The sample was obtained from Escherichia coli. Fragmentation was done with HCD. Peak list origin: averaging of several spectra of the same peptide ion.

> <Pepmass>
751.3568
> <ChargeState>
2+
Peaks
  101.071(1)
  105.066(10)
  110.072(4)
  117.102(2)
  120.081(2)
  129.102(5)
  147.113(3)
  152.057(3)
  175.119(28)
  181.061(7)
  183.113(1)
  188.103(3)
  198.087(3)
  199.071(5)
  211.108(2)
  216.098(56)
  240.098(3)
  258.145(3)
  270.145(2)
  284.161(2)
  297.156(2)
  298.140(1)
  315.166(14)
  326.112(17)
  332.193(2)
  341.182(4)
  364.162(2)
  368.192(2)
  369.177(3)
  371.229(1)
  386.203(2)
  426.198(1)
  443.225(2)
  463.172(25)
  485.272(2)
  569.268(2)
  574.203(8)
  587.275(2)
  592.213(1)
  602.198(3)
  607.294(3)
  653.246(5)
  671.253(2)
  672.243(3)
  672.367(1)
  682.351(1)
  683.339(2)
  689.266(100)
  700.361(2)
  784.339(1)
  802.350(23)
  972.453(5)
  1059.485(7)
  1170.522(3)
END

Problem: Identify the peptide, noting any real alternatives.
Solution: SQVQSGILPEHC(triox)R (confidence 99%)

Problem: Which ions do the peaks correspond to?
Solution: 101.071 [immonium Q], 110.072 [immonium H], 175.119 [y1], 188.103 [a2], 198.087 [b2-18], 199.071 [b2-17], 216.098 [b2], 258.145 [int(SGI)], 297.156 [b3-18], 298.140 [b3-17], 315.166 [b3], 326.112 [y2], 364.162 [int(PEH)], 371.229 [int(SGIL)], 386.203 [int(QSGI)], 426.198 [b4-17], 443.225 [b4], 463.172 [y3], 569.268 [b6-18], 574.203 [y4-18], 587.275 [b6], 592.213 [y4], 671.253 [y5-18], 672.243 [y5-17], 672.367 [a7], 682.351 [b7-18], 683.339 [b7-17], 689.266 [y5], 700.361 [b7], 784.339 [y6-18], 802.350 [y6], 972.453 [y8], 1059.485 [y9], 1170.522 [y10-17]

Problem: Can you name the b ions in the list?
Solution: b2, b3, b4, b6 and b7.

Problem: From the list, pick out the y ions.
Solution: y1, y2, y3, y4, y5, y6, y8 and y9.

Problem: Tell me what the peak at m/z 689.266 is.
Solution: At m/z 689.266: y5, corresponding to the last 5 residues (PEHCR), charge 1+.

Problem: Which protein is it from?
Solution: Dye-decolorizing peroxidase YfeX (yfeX, P76536), residues 2 to 14.